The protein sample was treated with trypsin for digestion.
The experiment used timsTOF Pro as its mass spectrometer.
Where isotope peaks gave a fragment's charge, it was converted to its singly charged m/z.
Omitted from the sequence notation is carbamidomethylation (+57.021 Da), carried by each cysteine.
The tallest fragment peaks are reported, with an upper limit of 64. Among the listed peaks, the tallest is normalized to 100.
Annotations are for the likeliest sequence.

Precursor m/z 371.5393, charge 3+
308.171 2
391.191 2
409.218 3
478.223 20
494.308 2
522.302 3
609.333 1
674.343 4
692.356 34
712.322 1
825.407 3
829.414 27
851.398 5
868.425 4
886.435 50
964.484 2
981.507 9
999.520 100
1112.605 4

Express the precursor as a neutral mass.
Neutral mass = 3 × (m/z − 1.00728) = 1111.596 Da.

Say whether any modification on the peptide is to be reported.
Yep: hydroxyisobutyrylation on K5.

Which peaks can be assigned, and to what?
999.520 y8, 886.435 y7, 692.356 y5, 829.414 y6, 478.223 y4, 981.507 y8-H2O, 868.425 y7-H2O, 1112.605 prec, 674.343 y5-H2O, 409.218 int(GHK(hib)), 522.302 int(LGHK(hib)), 308.171 int(LGH), 391.191 y3

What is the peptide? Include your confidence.
ILGHK(hib)STDR (strong)

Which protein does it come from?
Dihydrolipoyl dehydrogenase, mitochondrial (Dld, O08749), residues 441 to 449.

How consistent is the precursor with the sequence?
theoretical_mz=371.5401; error=-2.2 ppm.

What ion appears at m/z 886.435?
m/z 886.435, ion y7, the last 7 residues (GHKSTDR), charge 1+.

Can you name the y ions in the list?
y3, y4, y5, y6, y7 and y8.